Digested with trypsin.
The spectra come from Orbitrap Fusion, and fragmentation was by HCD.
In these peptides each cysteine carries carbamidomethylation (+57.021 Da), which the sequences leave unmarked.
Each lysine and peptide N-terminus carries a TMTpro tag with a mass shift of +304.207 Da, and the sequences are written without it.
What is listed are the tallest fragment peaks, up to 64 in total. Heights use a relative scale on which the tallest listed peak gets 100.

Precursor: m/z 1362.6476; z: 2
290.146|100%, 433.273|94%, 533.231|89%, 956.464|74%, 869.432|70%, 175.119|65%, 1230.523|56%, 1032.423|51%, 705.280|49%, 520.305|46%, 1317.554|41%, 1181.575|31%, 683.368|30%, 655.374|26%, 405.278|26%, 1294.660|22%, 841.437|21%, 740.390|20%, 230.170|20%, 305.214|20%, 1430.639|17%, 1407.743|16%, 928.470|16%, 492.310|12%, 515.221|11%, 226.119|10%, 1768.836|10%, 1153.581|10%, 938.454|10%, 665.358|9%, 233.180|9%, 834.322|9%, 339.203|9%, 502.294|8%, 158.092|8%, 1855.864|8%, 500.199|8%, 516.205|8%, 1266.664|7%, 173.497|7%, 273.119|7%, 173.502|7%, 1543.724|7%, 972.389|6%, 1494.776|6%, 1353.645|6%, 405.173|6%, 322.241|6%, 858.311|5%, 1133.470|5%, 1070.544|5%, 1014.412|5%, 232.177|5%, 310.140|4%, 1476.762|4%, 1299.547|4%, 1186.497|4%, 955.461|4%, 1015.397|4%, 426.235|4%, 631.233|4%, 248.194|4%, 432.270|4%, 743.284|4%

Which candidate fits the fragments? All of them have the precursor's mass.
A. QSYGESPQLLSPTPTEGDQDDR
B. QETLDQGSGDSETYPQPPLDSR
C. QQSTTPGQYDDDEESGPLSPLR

The answer is A.

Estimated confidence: 0.99
Peak assignments: 175.12 = y1 +R, 290.15 = y2 +D, 405.17 = y3 +D, 533.23 = y4 +Q, 705.28 = y6 +GD, 834.32 = y7 +E, 1032.42 = y9 +PT, 1133.47 = y10 +T, 1230.52 = y11 +P, 1317.55 = y12 +S, 1430.64 = y13 +L, 1543.72 = y14 +L, 1768.84 = y16 +PQ, 1855.86 = y17 +S, 433.27 = b1 +Q, 520.31 = b2 +S, 683.37 = b3 +Y, 740.39 = b4 +G, 869.43 = b5 +E, 956.46 = b6 +S, 1181.58 = b8 +PQ, 1294.66 = b9 +L, 1407.74 = b10 +L, 1494.78 = b11 +S, 158.09 = y1-NH3, 273.12 = y2-NH3, 515.22 = y4-H2O, 516.21 = y4-NH3, 631.23 = y5-NH3, 1014.41 = y9-H2O, 1015.40 = y9-NH3, 1299.55 = y12-H2O, 502.29 = b2-H2O, 665.36 = b3-H2O, 938.45 = b6-H2O, 1476.76 = b11-H2O, 405.28 = a1, 492.31 = a2, 655.37 = a3, 841.44 = a5, 928.47 = a6, 1153.58 = a8, 1266.66 = a9, 1353.65 = p-H2O 2+, 226.12 = int(PQ), 339.20 = int(PQL), 426.24 = int(SPQL), 500.20 = int(PTEGD), 305.21 = cleaved tag